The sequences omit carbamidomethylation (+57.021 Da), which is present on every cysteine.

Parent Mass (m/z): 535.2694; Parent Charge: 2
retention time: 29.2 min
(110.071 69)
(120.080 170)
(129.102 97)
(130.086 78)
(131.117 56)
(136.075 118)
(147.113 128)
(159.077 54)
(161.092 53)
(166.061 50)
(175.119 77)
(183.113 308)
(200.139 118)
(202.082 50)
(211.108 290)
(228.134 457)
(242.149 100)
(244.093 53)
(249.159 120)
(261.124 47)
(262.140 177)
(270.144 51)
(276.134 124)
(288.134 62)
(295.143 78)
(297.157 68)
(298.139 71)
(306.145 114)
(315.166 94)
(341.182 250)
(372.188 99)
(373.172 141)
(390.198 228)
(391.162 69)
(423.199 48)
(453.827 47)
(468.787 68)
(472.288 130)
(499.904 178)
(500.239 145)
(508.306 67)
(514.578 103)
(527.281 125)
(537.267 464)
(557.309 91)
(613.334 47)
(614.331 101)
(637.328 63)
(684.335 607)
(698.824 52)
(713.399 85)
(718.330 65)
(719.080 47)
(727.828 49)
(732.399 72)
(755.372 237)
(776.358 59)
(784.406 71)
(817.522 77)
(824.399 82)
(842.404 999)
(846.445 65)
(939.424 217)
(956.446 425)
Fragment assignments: imm(F) 120.080; y1-H2O+ 129.102; y1-NH3+ 130.086; y1+ 147.113; int. SA 159.077; a2+ 200.139; int. NS 202.082; b2-NH3+ 211.108; b2+ 228.134; int. QD 244.093; y2+ 262.140; int. FQ 276.134; int. SAF-H2O 288.134; int. FF 295.143; b3-H2O+ 297.157; b3-NH3+ 298.139; int. SAF 306.145; b3+ 315.166; y3-H2O+ 372.188; y3-NH3+ 373.172; y3+ 390.198; int. FQD 391.162; y4+ 537.267; y5+ 684.335; y6+ 755.372; y7-H2O+ 824.399; y7+ 842.404; y8-NH3+ 939.424; y8+ 956.446
Best hit: LNSAFFQDK (prob. 99%)
Chemical formula: C49H72N12O15 | Monoisotopic mass: 1068.5240 Da | Error: +0.2 ppm | Matched intensity: 65% | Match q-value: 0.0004 | Protein match: Hypothetical lipoprotein (Fjoh_0823, A5FLQ8) | Taxon: Flavobacterium johnsoniae | Peptide ends: one end was not made by the enzyme | Order not shown by the fragments: none

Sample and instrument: Organism(s): Flavobacterium johnsoniae UW101. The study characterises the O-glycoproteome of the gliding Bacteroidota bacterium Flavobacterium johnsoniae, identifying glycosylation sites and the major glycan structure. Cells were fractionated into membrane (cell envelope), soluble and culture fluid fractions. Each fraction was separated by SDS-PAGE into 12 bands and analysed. Experimental condition: strain: UW101; extract: SDS-PAGE gel bands, trypsin digest. Proteolysis: trypsin. Data were collected on Orbitrap Fusion Lumos.